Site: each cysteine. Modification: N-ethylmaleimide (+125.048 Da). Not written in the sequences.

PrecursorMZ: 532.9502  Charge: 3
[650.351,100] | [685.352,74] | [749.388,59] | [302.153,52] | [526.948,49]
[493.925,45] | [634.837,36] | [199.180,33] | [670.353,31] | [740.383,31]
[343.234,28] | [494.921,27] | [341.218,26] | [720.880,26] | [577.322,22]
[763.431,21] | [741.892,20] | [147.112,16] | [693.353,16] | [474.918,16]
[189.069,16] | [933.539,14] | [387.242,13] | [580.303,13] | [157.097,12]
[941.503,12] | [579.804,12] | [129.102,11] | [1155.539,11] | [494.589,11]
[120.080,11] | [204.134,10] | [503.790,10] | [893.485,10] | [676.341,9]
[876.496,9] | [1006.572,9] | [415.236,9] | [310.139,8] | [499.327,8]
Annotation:
147.11 y(1) +K
343.23 y(3) +PV
499.33 y(5) +GV
893.49 y(8) +QEH
1006.57 y(9) +L
503.79 y(9)++
577.32 y(10)++ +F
634.84 y(11)++ +D
670.35 y(12)++ +A
720.88 y(13)++ +T
749.39 y(14)++ +G
157.10 b(2) +VG
1155.54 b(11)
676.34 b(13)++ +VP
740.38 y(14)-H2O++
129.10 a(2)
526.95 precursor-H2O+++
120.08 imm(F)
Match: VGTADFLQEHGVPVK (very strong)
Elemental formula: C72H113N19O22; Theoretical neutral mass: 1595.8308 Da; Mass error: -1.2 ppm; Bond coverage: 12 of 14; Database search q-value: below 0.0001; Cleavage: one end was not made by the enzyme; Order not shown by the fragments: Q8-H10

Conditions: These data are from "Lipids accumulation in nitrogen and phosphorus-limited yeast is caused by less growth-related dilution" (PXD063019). Species listed for the study: Yarrowia lipolytica and Rhodotorula toruloides. The sample: strain: IFO0880; material: cells; method: label-free data-dependent acquisition, Orbitrap Fusion Lumos. Proteins were subjected to digestion with trypsin. The technique used to fragment the peptides was HCD.